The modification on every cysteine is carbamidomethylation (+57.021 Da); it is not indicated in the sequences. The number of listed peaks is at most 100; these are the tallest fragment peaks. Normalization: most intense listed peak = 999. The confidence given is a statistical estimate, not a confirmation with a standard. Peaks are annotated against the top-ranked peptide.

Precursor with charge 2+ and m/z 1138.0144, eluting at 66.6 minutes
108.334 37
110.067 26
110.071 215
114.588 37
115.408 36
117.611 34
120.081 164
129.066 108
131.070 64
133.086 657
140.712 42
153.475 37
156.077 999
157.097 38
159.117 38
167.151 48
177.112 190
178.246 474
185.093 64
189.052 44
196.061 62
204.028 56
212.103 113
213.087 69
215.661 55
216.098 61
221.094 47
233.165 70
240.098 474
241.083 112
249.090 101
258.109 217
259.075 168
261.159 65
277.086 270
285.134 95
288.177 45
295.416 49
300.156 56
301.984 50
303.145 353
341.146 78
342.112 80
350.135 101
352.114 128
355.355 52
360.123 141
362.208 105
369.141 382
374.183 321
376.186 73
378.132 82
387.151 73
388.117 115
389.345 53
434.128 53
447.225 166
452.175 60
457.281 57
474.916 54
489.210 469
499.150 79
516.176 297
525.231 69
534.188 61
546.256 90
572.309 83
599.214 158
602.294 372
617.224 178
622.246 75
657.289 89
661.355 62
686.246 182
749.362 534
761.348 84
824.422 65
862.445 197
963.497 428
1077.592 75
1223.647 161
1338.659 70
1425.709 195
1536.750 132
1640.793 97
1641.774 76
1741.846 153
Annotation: 156.08 is y1, 303.15 is y2, 374.18 is y3, 489.21 is y4, 602.29 is y5, 749.36 is y6, 862.45 is y7, 963.50 is y8, 1223.65 is y10, 1425.71 is y12, 1640.79 is y14, 1741.85 is y15, 258.11 is b2, 387.15 is b3, 534.19 is b4, 285.13 is y2-H2O, 1536.75 is y13-NH3, 240.10 is b2-H2O, 241.08 is b2-NH3, 369.14 is b3-H2O, 516.18 is b4-H2O, 617.22 is b5-H2O, 216.10 is int. SQ, 221.09 is int. M[Oxidation]T-CO, 233.17 is int. FI-CO, 249.09 is int. M[Oxidation]T, 259.08 is int. EM[Oxidation]-H2O, 261.16 is int. FI, 277.09 is int. EM[Oxidation], 300.16 is int. IDA, 350.14 is int. SDF, 360.12 is int. EM[Oxidation]T-H2O, 362.21 is int. FIT, 376.19 is int. DFI, 378.13 is int. EM[Oxidation]T, 447.23 is int. FIDA, 110.07 is H immonium, 120.08 is F immonium
Matches:
1) EQEM[Oxidation]TSQSDFITLFIDAFH (high, 99%)
Elemental formula: C101H147N23O35S | Monoisotopic mass: 2274.0151 Da | Mass error: -0.4 ppm | Bonds covered: 14 of 18 | Precursor neutral mass: 2274.014 Da | Order taken from the database: E1-Q2, S6-Q7, S8-D9, F10-I11

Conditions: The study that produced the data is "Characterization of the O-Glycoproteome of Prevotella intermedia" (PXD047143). Sample organism: Prevotella intermedia ATCC 25611 = DSM 20706. The sample: strain: ATCC 25611. Protease used: trypsin. For these measurements the instrument was Orbitrap Fusion Lumos.